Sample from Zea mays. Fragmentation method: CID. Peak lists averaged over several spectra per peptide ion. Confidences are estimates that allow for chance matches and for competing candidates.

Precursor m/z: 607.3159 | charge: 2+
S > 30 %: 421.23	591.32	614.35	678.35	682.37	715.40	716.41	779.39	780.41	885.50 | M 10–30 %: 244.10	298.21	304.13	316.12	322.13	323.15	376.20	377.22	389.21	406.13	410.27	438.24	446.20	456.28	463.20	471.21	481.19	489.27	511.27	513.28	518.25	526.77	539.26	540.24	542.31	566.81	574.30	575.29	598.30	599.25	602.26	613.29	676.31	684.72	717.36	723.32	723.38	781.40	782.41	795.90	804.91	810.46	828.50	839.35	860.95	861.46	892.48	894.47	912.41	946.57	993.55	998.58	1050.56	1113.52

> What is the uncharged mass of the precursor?
Take the m/z, subtract 1.00728, multiply what remains by 2, and you get 1212.617 Da.

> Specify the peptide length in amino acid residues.
11 amino acid residues.

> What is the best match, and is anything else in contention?
YGTITSAVVM[Oxidation]R - near certain

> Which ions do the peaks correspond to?
b3-H2O	304.13
b3	322.13
y3	421.23
y8-NH3²⁺	438.24
b5-H2O	518.25
y5-NH3	574.30
y5	591.32
parent-H2O²⁺	598.30
y6-CH4SO	614.35
b7-H2O	676.31
y6	678.35
y7-CH4SO	715.40
y7-CH4SO 13C	716.41
y7	779.39
y7 13C	780.41
y7 13C2	781.40
y8-CH4SO	828.50
b9	892.48
y9	993.55
y10	1050.56

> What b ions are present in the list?
b3 and b9.

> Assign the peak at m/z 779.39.
The signal at m/z 779.39 corresponds to y7, namely the last 7 residues (TSAVVMR), charge 1+.

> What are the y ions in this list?
y3, y5, y6, y7, y9 and y10.